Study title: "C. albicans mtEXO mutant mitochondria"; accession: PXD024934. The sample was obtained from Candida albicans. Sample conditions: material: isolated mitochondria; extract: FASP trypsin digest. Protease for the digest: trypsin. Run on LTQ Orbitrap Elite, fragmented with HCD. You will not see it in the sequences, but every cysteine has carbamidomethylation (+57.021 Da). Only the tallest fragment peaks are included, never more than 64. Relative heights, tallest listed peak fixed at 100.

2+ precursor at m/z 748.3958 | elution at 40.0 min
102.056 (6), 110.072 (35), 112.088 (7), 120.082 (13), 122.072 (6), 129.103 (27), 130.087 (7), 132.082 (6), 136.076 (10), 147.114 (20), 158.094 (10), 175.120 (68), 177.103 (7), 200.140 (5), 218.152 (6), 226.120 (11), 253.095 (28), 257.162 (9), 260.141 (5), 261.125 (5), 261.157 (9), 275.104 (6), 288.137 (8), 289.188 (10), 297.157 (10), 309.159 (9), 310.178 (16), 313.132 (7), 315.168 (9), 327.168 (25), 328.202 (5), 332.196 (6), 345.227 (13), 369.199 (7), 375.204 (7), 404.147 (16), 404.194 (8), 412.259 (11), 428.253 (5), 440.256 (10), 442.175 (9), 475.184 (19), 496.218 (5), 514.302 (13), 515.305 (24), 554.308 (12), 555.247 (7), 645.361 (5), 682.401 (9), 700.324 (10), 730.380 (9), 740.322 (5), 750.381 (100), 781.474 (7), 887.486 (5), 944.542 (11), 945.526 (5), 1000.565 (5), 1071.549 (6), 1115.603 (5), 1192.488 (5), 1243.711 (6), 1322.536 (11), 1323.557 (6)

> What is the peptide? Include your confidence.
HDKDILEVQEAAK [99%]

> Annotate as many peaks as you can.
imm(H) = 110.072, b2 = 253.095, y1-H2O = 129.103, y1 = 147.114, y3 = 289.188, y1-NH3 = 130.087, y2 = 218.152, y11 = 1243.711, imm(E) = 102.056, y6 = 645.361, y10 = 1115.603, y2-H2O = 200.140, y8 = 887.486, y9 = 1000.565, b4 = 496.218

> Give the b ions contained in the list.
b2 and b4.